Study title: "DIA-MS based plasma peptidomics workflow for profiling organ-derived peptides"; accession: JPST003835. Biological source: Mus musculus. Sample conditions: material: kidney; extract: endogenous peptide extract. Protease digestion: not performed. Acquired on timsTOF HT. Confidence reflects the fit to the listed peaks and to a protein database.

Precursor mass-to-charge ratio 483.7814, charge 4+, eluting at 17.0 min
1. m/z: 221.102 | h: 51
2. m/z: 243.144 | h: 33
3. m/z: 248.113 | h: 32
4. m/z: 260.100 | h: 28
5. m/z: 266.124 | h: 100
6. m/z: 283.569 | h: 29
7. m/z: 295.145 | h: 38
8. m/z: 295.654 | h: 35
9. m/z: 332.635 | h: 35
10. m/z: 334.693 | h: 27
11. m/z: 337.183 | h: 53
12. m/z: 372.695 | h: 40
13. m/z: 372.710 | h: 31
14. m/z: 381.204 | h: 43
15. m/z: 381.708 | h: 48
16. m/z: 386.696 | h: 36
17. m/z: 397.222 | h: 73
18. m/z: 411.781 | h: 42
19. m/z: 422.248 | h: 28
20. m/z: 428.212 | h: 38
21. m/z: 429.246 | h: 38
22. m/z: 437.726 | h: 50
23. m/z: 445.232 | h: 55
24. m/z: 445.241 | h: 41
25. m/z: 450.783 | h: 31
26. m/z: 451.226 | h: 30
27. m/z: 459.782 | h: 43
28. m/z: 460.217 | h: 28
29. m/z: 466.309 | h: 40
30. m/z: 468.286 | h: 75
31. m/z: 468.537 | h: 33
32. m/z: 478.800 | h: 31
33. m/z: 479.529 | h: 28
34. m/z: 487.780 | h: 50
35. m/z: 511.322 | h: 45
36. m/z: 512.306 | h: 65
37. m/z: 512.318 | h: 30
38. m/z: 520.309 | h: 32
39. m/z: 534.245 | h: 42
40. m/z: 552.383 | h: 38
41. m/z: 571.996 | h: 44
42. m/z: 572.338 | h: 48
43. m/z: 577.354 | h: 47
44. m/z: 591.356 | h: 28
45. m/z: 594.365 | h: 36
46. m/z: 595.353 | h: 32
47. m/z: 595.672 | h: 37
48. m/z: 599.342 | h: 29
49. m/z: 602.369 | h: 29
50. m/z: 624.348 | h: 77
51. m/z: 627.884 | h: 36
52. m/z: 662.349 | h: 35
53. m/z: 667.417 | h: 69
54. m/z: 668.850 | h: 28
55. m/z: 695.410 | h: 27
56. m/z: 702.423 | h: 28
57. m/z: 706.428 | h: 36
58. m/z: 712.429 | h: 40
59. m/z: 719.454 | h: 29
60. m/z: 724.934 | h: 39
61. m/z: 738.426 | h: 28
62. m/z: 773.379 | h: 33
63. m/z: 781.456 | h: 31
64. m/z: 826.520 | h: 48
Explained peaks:
b2 266.124
b6 534.245
b7 662.349
b8++ 381.204
b9++ 445.232
b16+++ 571.996
y10-H2O++ 577.354
y13-H2O++ 719.454
b2-H2O 248.113
b8-NH3++ 372.695
precursor-NH3++++ 479.529
Proposed sequence: HQPGGGKVQIINKKLDLS
Assignment confidence: 0.90
Next best: n/a
PTMs: none | Chemical formula: C85H146N26O25 | Monoisotopic mass: 1931.0952 Da | Cleavages seen: 6 of 17 | From protein: Microtubule-associated protein tau (Mapt, P10637) | Stretches of unproven order: H1-Q2, P3-G6, I10-D16, L17-S18